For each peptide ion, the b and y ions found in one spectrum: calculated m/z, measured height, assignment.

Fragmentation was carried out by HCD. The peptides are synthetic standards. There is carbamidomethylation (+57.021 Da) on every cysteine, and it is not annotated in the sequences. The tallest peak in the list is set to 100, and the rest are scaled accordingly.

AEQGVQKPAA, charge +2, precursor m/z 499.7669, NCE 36
161.092	8	y2
201.087	68	b2
257.653	2	y5(2+)
258.145	100	y3
307.187	3	y6(2+)
329.146	12	b3
386.167	14	b4
386.240	75	y4
485.235	6	b5
514.298	30	y5
613.367	8	y6
670.388	39	y7
798.447	6	y8
909.479	2	b9

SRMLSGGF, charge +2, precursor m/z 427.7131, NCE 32
166.086	100	y1
223.108	35	y2
244.140	11	b2
280.129	4	y3
367.161	2	y4
375.181	11	b3
488.265	18	b4
575.297	17	b5
632.318	28	b6
689.340	70	b7

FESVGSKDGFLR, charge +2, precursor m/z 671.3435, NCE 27
175.119	15	y1
277.118	32	b2
288.203	3	y2
364.150	27	b3
440.238	11	y8(2+)
489.772	18	y9(2+)
492.293	30	y4
533.288	100	y10(2+)
597.809	27	y11(2+)
607.320	36	y5
735.415	13	y6
822.447	18	y7
850.394	12	b8
879.468	76	y8
978.537	12	y9
1065.569	36	y10